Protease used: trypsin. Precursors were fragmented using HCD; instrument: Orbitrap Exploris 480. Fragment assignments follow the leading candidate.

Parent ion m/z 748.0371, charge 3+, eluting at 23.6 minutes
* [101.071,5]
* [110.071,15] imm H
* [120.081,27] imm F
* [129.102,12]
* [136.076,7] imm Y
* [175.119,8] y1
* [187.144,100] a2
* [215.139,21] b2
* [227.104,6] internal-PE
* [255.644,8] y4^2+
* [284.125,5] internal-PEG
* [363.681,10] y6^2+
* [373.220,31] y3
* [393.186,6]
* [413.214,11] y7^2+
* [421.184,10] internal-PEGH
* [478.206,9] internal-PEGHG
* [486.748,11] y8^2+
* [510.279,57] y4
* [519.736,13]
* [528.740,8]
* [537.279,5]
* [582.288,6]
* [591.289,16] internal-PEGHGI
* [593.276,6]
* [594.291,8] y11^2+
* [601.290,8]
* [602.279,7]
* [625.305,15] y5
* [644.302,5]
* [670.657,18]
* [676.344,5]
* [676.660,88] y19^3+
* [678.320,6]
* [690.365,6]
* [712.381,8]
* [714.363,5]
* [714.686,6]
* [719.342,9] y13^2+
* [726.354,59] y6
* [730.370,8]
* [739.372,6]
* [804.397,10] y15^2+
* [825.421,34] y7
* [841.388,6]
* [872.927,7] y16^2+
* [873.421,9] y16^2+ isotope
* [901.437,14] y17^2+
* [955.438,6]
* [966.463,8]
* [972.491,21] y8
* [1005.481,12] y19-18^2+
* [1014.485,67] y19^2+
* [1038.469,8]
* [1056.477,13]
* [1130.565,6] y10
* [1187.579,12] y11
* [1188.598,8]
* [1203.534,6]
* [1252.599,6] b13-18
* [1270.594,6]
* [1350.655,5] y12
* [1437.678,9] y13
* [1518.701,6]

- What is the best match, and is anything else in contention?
  TLPEGHGISYGGTFVTDHPTR [secure]